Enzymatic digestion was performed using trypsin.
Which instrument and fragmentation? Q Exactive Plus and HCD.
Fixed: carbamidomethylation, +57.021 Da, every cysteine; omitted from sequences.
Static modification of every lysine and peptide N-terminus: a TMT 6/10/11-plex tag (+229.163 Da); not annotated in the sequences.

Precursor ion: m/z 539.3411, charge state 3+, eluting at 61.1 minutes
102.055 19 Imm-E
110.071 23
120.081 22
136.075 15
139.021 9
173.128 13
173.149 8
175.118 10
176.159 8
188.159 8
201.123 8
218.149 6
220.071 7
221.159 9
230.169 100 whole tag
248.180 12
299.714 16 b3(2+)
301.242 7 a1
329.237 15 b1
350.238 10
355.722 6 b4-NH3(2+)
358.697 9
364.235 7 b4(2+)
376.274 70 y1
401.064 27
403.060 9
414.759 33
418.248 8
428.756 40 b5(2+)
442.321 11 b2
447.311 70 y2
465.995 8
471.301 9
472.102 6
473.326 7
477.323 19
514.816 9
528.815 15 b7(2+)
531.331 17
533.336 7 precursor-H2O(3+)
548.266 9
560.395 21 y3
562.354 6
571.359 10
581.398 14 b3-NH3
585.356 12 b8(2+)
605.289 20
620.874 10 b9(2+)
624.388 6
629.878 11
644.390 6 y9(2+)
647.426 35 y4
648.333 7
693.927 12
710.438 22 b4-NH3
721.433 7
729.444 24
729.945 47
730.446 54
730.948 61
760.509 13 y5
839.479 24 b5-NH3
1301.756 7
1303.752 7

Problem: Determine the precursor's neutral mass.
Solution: Mass (neutral) 1615.001 Da, computed as (m/z − 1.00728) × 3.

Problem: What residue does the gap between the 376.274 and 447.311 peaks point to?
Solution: Gap 71.037: alanine (A), residue mass 71.037.

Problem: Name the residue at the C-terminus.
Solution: K, lysine.

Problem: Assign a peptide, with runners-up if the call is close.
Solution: VLREEISLAK
Assignment confidence: 0.99

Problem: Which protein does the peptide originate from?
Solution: Death-inducer obliterator 1 (Dido1, Q8C9B9), residues 741 to 750.

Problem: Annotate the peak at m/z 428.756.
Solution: The peak at m/z 428.756 is b5(2+): the first 5 residues (VLREE), charge 2+.